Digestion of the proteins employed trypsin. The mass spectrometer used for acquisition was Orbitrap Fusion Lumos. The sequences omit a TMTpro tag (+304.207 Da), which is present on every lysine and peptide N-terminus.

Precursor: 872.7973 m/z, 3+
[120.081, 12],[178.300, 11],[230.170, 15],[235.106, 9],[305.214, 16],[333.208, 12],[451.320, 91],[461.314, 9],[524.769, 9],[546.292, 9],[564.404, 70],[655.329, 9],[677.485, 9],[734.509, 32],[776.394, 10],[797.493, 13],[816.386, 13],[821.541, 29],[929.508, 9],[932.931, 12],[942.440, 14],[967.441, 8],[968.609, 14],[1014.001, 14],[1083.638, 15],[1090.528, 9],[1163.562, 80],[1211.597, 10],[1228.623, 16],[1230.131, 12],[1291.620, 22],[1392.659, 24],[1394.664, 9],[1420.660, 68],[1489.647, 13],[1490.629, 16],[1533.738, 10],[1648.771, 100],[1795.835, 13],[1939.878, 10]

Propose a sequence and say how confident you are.
RSGEGQEDAGELDFSGLLK
Confidence: near certain

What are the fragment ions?
b13	1648.771
y1	451.320
b8	1163.562
y2	564.404
b11	1420.660
y4	734.509
y5	821.541
a11	1392.659
b10	1291.620
tag ion	305.214
y7	1083.638
y6	968.609
b14	1795.835
immonium F	120.081
b15-H2O++	932.931
b12	1533.738
b16	1939.878
b1	461.314
int. FS	235.106
b7++	524.769
y3	677.485

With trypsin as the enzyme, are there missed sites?
1, located after R1.